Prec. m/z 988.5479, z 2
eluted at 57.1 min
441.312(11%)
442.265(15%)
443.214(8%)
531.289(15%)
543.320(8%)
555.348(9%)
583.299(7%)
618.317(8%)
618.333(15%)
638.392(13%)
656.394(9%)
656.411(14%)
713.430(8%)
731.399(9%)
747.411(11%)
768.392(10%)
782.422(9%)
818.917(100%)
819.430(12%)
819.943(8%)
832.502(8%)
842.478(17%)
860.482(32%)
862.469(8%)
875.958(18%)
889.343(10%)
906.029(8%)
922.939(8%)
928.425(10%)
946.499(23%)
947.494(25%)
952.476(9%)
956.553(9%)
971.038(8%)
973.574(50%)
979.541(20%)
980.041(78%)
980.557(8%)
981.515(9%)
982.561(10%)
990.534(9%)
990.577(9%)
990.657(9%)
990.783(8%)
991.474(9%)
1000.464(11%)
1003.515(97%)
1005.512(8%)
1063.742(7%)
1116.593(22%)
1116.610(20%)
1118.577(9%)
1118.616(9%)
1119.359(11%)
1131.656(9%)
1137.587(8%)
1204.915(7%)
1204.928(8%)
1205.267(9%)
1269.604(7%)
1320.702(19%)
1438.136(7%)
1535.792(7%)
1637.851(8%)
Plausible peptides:
  ILITGGTGFIGTNLSNELR [99%]
Chemical formula: C87H146N24O28
Calculated mass: 1975.0738 Da
Cleavages seen: 12 of 18
Precursor neutral mass: 1975.081 Da
Order taken from the database: N16-R19
Fragment assignments: {"y4": 531.289, "y5": 618.317, "y6": 731.399, "y8": 946.499, "y9": 1003.515, "y10": 1116.593, "y12": 1320.702, "y15": 1535.792, "y15(2+)": 768.392, "y16(2+)": 818.917, "b4": 441.312, "b6": 555.348, "b7": 656.394, "b8": 713.430, "b9": 860.482, "b10": 973.574, "b12": 1131.656, "b7-H2O": 638.392, "b9-H2O": 842.478, "precursor-H2O(2+)": 979.541, "precursor-NH3(2+)": 980.041, "y8+i": 947.494}

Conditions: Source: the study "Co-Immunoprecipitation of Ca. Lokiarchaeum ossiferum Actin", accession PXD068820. Sample from Candidatus Lokiarchaeum ossiferum. Recorded for this sample: material: formaldehyde-crosslinked cell lysate; treatment: anti-Lokiactin antibody pull-down; extract: immunoprecipitation, on-bead digest. The enzyme used for digestion was trypsin. Spectrometer: timsTOF HT.